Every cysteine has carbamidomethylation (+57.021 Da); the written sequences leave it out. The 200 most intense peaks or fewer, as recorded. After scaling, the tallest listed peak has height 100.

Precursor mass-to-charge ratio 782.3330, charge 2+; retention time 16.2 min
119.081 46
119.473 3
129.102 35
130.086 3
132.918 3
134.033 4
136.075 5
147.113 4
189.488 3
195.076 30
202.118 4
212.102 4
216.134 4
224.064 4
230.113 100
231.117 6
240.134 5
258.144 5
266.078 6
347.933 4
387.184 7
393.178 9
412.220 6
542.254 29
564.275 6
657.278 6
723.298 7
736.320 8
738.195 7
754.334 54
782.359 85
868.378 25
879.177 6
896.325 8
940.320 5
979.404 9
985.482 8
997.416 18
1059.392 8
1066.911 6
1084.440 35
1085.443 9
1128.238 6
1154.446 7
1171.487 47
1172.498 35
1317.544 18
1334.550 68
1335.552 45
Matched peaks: 147.113 -> y1 +K, 542.254 -> y4 +HEE, 657.278 -> y5 +D, 754.334 -> y6 +P, 868.378 -> y7 +N, 997.416 -> y8 +E, 1084.440 -> y9 +S, 1171.487 -> y10 +S, 1334.550 -> y11 +Y, 230.113 -> b2 +TQ, 393.178 -> b3 +Y, 129.102 -> y1-H2O, 130.086 -> y1-NH3, 258.144 -> y2-H2O, 387.184 -> y3-H2O, 736.320 -> y6-H2O, 979.404 -> y8-H2O, 1154.446 -> y10-NH3, 1317.544 -> y11-NH3, 723.298 -> y12-NH3++, 212.102 -> b2-H2O, 202.118 -> a2, 136.075 -> immonium Y, 231.117 -> b2 M+1, 1085.443 -> y9 M+1, 1172.498 -> y10 M+1, 1335.552 -> y11 M+1
Proposed sequence: TQYSSENPDHEEK [near certain]
Mods: none | Chemical formula: C64H94N18O28 | Theoretical neutral mass: 1562.6485 Da | Mass error: +1.9 ppm | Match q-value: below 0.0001 | Observed mass: 1562.651 Da

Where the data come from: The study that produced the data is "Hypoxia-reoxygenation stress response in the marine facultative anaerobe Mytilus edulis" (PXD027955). Sample origin: Mytilus edulis. Sample details: material: digestive gland mitochondria; extract: phosphoprotein enrichment; treatment: hypoxia-reoxygenation (10 min anoxia, 15 min reoxygenation). Digestion protease: trypsin. Spectra from Q Exactive.